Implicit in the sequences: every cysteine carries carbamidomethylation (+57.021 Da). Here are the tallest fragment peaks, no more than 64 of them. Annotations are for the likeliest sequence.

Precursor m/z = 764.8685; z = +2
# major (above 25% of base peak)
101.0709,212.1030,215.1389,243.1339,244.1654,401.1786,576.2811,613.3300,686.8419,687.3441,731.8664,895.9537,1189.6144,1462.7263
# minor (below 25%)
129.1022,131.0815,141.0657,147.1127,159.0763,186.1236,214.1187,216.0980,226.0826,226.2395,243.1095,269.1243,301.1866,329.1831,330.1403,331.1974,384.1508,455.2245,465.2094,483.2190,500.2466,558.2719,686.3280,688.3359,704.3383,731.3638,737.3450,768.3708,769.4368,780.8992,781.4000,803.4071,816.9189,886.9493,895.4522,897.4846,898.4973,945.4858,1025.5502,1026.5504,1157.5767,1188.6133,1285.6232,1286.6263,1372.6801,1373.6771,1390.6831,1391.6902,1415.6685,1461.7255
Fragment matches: no ion series assigned
Rank 1: no confident match

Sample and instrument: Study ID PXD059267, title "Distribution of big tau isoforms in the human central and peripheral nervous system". The origin of the sample is Homo sapiens. Enzymatic digestion was performed using trypsin. MS2 spectra: HCD, acquired on Orbitrap Exploris 480.